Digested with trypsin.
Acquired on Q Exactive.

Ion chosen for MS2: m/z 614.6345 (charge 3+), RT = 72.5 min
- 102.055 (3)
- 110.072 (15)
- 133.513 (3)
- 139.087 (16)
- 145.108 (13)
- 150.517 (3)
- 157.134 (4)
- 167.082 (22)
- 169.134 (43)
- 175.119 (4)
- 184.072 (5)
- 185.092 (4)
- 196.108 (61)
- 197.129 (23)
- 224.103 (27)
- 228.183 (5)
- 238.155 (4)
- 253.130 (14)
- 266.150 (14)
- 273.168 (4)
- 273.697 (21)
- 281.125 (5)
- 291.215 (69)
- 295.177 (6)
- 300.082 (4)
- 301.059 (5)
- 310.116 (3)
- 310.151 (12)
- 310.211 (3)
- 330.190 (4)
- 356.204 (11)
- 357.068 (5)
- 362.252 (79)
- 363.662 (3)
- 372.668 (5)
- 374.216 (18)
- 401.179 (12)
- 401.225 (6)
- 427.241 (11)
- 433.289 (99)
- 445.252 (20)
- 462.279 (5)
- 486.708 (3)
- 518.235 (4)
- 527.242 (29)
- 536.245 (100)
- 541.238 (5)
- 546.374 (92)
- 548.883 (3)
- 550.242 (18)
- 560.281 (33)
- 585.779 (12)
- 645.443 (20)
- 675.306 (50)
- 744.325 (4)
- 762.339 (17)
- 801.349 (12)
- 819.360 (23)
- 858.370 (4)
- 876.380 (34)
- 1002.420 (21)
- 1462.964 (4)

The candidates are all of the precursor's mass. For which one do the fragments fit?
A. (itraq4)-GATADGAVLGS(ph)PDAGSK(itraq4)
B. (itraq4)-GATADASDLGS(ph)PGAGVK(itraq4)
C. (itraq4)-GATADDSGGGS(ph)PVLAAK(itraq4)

The answer is (itraq4)-GATADDSGGGS(ph)PVLAAK(itraq4), option C.

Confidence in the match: firm
Assigned peaks:
433.289 y3
546.374 y4
362.252 y2
291.215 y1
675.306 b6
169.134 PV-CO internal
876.380 b9
560.281 b5
197.129 PV internal
819.360 b8
1002.420 b11-H3PO4
445.252 b4
645.443 y5
374.216 b3
762.339 b7
145.108 cleaved tag
801.349 b8-H2O
427.241 b4-H2O
356.204 b3-H2O
744.325 b7-H2O
273.168 b2
858.370 b9-H2O
310.211 PVL internal